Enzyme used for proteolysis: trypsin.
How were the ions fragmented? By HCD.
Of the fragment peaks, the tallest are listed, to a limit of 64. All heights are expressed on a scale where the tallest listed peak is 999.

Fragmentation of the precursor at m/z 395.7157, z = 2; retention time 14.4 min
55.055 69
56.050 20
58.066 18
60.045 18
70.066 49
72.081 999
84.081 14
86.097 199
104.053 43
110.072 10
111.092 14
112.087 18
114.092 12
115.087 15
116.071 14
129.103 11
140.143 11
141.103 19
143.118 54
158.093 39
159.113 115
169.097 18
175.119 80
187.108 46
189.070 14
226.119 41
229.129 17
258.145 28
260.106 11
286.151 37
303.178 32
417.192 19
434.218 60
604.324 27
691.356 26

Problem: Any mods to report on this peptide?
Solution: Negative.

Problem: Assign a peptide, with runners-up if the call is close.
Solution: VSGIMGAR (near certain)

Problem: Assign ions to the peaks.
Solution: 72.081 [Imm-V] | 86.097 [Imm-L/I] | 159.113 [a2] | 175.119 [y1] | 434.218 [y4] | 187.108 [b2] | 104.053 [Imm-M] | 226.119 [b3-H2O] | 158.093 [y1-NH3] | 286.151 [y3-NH3] | 303.178 [y3] | 258.145 [SGI internal] | 604.324 [y6] | 691.356 [y7] | 417.192 [y4-NH3] | 169.097 [b2-H2O] | 60.045 [Imm-S] | 112.087 [Imm-R-NH3] | 229.129 [y2-NH3] | 189.070 [MG internal] | 260.106 [MGA internal]

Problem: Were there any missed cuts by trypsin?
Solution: There are none.

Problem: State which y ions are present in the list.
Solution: y1, y3, y4, y6 and y7.

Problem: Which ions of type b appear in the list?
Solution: b2.